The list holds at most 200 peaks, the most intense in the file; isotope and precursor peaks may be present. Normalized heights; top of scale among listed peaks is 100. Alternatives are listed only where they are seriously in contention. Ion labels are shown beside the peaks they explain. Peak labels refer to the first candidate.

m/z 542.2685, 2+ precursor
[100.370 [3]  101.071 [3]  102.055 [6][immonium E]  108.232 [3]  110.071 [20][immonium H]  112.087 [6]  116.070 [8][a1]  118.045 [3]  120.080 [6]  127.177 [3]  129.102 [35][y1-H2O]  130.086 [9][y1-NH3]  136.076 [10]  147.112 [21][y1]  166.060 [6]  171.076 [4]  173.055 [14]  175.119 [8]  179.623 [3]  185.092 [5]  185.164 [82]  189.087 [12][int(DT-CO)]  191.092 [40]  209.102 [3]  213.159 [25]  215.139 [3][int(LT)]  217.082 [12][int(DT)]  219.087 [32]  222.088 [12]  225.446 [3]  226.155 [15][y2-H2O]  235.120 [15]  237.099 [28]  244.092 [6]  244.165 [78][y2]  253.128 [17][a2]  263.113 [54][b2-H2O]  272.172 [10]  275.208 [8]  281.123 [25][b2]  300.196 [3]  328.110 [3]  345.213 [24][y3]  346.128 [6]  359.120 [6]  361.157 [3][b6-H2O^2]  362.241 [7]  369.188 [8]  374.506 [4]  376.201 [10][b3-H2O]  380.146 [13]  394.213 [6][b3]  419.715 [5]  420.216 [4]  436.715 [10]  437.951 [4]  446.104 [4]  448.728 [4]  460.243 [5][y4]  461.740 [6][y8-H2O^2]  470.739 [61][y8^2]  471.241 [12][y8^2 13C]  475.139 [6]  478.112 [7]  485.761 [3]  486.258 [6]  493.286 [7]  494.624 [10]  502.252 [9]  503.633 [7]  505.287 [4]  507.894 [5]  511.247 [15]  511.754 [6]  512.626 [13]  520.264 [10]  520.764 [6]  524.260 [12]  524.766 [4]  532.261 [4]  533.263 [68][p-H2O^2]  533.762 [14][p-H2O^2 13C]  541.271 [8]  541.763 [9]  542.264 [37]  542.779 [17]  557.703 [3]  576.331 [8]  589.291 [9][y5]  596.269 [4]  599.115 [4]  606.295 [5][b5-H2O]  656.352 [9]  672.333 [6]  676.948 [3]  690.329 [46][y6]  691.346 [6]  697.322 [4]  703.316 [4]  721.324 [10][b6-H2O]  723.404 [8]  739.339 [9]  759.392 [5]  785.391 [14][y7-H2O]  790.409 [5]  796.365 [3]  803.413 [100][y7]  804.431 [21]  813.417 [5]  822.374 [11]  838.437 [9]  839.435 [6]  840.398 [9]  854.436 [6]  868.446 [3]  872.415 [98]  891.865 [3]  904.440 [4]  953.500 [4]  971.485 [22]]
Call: [+42.0106]-THLTEDTPK
Chance of being right: 99%
Mods: acetylation on the N-terminus
Chemical formula: C46H74N12O18
Precursor mass error: -1.8 ppm
Explained intensity: 44%
Bond coverage: 8 of 8
From protein: Sterol-4-alpha-carboxylate 3-dehydrogenase, decarboxylating (NSDHL, Q15738)
Stretches of unproven order: none

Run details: The sample was taken from Homo sapiens. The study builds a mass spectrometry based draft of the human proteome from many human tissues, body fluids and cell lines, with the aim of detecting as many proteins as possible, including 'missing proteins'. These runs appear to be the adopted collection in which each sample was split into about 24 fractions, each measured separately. Enzyme: trypsin. Which fragmentation method? HCD.